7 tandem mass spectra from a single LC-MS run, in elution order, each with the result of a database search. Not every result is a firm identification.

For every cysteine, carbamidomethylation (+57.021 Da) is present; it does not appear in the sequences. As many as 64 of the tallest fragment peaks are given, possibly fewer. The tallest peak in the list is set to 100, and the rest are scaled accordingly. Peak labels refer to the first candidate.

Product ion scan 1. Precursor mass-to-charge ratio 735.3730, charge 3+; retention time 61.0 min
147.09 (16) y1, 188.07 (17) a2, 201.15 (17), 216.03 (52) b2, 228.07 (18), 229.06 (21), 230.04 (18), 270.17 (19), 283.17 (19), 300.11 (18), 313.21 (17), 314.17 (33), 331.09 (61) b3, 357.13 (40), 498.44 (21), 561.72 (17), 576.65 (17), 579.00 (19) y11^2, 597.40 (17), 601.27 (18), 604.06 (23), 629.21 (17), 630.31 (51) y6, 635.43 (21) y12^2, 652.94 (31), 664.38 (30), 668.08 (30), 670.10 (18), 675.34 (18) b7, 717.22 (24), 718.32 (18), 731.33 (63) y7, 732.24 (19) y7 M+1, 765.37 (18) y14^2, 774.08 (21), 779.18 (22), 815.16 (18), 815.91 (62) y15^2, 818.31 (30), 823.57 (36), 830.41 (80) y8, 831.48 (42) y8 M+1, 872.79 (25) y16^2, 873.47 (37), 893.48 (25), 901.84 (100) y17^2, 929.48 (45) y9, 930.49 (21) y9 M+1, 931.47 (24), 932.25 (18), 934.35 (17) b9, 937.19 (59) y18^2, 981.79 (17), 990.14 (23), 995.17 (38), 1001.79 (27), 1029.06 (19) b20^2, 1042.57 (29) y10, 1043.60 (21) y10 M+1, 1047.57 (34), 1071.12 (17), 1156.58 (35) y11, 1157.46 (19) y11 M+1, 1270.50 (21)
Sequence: TNDAGDTMQLNLVVTPNKGSK via the M+1 peak
P(correct): 0.80
Other possibilities: TNDAGDTMQLN[+0.9840]LVVTPNKGSK 0.15; TNDAGDTMQ[+0.9840]LNLVVTPNKGSK 0.05
From protein: Copper amine oxidase domain protein (HMPREF0389_01546, D6GTV7)
Neutral mass: 2203.097 Da (M+1 peak)

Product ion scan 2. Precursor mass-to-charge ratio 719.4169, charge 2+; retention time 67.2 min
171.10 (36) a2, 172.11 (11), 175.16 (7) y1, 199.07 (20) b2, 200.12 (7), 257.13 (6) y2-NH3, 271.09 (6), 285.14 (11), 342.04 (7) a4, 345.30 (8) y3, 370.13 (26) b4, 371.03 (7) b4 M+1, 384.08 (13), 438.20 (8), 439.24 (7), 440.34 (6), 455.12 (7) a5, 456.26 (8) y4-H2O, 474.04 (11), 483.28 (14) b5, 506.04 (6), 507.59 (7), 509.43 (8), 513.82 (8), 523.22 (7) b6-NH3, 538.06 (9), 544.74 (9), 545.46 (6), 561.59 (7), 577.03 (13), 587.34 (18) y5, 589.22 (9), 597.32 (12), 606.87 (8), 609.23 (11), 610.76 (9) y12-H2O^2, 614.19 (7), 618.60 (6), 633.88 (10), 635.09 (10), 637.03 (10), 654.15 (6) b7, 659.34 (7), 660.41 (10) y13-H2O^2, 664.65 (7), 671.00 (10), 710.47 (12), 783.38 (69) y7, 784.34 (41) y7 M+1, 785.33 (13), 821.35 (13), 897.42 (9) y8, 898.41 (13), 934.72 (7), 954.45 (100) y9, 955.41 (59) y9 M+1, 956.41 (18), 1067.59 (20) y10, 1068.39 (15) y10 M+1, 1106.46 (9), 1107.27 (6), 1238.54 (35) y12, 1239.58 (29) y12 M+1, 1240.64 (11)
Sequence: VVGNIGNPVIEAVR via the M+1 peak
P(correct): 0.99
Modified residues: none
Share of listed intensity explained: 61%
From protein: UDP-N-acetylmuramoylalanine--D-glutamate ligase (murD, D6GRV0)
Neutral mass: 1436.819 Da (M+1 peak)

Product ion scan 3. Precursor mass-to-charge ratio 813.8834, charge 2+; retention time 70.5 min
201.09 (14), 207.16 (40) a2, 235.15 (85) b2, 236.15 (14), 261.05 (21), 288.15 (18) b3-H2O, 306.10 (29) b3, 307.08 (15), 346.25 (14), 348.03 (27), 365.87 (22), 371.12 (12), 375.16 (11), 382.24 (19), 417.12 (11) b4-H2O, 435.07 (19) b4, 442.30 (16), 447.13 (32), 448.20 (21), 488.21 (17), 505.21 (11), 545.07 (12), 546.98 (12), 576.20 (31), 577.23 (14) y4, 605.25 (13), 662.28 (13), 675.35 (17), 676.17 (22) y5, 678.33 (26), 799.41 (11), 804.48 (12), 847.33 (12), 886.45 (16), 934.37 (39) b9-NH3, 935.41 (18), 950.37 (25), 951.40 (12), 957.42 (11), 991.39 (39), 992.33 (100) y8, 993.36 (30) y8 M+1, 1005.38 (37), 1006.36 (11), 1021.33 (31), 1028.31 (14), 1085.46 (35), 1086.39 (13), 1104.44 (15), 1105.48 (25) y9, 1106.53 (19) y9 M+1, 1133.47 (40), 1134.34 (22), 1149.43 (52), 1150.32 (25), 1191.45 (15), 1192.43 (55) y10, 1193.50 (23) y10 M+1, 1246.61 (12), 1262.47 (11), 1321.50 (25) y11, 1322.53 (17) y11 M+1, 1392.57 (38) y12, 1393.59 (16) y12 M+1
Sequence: YAAESLGMQVEWN[+0.9840]K
P(correct): 0.75
Other possibilities: YAAESLGMQ[+0.9840]VEWNK 0.10
From protein: Repeat protein (HMPREF0389_01703, E8RKA3)
Neutral mass: 1625.752 Da

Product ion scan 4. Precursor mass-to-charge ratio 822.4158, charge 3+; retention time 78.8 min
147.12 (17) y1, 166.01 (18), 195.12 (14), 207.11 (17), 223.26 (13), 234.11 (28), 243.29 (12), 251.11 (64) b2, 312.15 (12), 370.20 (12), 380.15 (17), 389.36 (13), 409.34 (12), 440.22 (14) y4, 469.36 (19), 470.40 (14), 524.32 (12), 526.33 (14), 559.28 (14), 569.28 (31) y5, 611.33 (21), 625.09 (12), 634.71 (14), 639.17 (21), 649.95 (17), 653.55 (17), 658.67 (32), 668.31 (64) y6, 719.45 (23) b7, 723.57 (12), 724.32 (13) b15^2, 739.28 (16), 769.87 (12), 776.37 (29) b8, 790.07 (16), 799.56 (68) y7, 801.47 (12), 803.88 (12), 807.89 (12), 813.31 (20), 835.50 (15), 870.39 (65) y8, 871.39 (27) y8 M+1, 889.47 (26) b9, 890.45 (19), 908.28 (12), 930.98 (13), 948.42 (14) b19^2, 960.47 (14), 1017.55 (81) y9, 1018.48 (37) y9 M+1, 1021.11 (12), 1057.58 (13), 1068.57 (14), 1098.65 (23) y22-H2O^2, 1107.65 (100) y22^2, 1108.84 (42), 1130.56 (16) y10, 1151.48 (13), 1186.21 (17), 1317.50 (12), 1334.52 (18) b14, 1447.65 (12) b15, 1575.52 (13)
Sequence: IHPGTNVGIGGDDTLFAMVEGHVK via the M+1 peak
P(correct): 0.99
Modified residues: none
Share of listed intensity explained: 52%
From protein: Large ribosomal subunit protein bL27 (rpmA, D6GS74)
Neutral mass: 2464.226 Da (M+1 peak)

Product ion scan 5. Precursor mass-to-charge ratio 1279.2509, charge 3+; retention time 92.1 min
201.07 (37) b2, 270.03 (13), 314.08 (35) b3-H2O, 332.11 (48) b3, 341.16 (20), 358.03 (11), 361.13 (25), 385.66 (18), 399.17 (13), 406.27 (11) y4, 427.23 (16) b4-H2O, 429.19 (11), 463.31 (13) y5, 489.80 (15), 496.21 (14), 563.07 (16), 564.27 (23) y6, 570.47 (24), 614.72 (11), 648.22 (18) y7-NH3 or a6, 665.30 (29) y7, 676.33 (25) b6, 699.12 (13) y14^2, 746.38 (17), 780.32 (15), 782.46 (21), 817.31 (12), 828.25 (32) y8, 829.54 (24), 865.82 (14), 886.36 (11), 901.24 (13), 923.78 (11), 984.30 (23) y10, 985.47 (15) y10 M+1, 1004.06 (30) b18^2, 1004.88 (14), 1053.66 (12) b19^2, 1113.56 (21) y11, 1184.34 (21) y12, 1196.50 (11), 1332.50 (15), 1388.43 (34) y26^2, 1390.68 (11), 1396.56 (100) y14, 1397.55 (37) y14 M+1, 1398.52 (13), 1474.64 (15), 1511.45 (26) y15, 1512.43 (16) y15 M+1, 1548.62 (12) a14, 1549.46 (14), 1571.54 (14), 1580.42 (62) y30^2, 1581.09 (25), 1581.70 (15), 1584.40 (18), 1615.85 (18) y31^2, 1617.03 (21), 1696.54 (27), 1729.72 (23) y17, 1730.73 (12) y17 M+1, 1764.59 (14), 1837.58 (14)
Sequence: EAMLCAPATDNRMDLFLGVAM[+15.9949]DPDAEGVYTTGTSAK via the M+1 peak
P(correct): 0.90
Other possibilities: EAMLCAPATDNRM[+15.9949]DLFLGVAMDPDAEGVYTTGTSAK via the M+1 peak 0.05
Modified residues: oxidation on M21
Share of listed intensity explained: 57%
From protein: Uncharacterized protein (HMPREF0389_00797, D6GQ22)
Neutral mass: 3834.731 Da (M+1 peak)

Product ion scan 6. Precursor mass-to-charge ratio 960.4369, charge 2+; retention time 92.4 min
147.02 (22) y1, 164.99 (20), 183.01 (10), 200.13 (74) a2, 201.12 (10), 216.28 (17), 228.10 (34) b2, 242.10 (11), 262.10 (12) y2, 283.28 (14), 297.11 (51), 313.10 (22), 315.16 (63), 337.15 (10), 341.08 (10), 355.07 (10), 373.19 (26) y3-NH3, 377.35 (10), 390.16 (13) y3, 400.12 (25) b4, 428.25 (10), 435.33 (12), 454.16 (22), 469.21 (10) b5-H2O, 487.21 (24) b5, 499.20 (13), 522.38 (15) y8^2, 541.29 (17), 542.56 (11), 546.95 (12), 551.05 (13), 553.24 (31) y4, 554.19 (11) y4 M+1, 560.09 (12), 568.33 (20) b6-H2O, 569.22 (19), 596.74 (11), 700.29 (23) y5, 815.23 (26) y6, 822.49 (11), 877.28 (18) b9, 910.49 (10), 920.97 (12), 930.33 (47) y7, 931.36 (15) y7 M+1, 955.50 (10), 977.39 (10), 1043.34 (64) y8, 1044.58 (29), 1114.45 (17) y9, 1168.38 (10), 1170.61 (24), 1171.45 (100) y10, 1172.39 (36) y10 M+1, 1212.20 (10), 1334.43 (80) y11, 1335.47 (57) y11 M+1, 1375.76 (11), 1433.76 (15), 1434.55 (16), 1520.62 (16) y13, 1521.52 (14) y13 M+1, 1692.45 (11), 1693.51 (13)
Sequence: NLGDSVYGAIDN[+0.9840]FYQDK
P(correct): 0.99
Modified residues: deamidation on N12
Share of listed intensity explained: 58%
From protein: Basic membrane protein (HMPREF0389_01008, D6GQN3)
Neutral mass: 1918.859 Da

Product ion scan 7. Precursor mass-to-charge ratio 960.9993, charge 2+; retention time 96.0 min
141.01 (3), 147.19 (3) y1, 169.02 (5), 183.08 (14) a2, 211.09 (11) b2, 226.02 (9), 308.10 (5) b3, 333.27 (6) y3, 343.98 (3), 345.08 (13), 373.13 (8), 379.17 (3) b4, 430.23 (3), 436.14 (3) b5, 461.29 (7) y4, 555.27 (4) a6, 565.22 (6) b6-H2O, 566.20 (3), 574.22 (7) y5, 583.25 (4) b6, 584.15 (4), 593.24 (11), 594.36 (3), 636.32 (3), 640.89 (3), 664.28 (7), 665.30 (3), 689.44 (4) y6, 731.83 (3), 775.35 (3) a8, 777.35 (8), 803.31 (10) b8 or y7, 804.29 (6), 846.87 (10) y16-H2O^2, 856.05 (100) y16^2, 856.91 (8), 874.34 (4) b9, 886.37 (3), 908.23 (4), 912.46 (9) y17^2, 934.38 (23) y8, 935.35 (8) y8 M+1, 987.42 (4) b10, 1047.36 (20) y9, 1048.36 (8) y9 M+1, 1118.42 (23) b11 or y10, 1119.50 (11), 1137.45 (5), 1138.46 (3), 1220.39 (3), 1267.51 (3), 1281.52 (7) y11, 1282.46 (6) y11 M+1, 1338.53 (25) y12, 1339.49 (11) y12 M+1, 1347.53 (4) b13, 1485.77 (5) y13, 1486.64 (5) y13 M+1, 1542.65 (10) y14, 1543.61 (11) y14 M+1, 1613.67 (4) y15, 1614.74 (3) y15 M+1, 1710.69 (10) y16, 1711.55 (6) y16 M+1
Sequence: PLPAGFGYAIMNDIQSVK
P(correct): 0.99
Modified residues: none
Share of listed intensity explained: 75%
From protein: Acetylornithine aminotransferase (argD, D6GTY0)
Neutral mass: 1919.984 Da

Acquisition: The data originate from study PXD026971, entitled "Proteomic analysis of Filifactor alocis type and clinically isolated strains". The sample was taken from Filifactor alocis. The study compares the whole proteomes of a Filifactor alocis reference strain and nine clinical oral isolates by label-free quantification, in triplicate cultures per strain. Strains carrying the RTX toxin gene ftxA are compared with strains lacking it. The peptides result from digestion with trypsin. Acquisition details: instrument Orbitrap Fusion, fragmentation HCD. Fragment masses are of low resolution, good to about 0.5 m/z.